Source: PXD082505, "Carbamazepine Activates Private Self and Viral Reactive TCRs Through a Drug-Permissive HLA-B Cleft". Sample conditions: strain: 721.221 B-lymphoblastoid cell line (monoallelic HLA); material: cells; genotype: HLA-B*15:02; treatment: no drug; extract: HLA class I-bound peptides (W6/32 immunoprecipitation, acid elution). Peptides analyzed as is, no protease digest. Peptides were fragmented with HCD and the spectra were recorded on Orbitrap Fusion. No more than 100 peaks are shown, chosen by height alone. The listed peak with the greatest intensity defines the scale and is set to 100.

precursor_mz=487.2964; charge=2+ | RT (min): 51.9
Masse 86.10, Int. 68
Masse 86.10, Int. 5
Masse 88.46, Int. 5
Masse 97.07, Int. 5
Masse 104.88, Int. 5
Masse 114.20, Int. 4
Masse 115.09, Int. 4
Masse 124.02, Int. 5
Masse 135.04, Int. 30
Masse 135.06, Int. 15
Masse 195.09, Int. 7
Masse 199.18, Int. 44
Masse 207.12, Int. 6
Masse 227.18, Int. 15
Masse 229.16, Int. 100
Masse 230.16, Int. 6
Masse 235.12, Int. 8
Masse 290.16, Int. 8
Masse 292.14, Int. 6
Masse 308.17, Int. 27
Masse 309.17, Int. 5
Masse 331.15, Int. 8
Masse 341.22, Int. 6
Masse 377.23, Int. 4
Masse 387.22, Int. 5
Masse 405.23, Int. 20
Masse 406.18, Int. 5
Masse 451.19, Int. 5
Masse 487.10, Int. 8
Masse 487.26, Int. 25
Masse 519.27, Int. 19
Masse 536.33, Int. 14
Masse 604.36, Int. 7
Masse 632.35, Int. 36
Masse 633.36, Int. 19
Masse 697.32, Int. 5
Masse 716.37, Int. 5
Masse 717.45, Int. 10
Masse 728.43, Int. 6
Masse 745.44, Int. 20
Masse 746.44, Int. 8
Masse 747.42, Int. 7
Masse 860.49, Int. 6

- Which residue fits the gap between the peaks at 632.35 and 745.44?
  The match is leucine or isoleucine (L/I): gap 113.09, residue mass 113.08.

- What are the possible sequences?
  ILNPHGIPL (0.99)

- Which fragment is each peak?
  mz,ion
229.16,y(2)+
86.10,immonium L/I
199.18,a(2)+
632.35,b(6)+
308.17,b(6)-NH3++
745.44,b(7)+
405.23,int. PHGI
633.36,y(6)+
227.18,b(2)+
536.33,y(5)+
235.12,int. PH
746.44,b(7)+ isotope
195.09,int. HG
747.42,y(7)+
860.49,y(8)+
292.14,int. PHG
230.16,y(2)+ isotope
207.12,int. PH-CO
341.22,b(3)+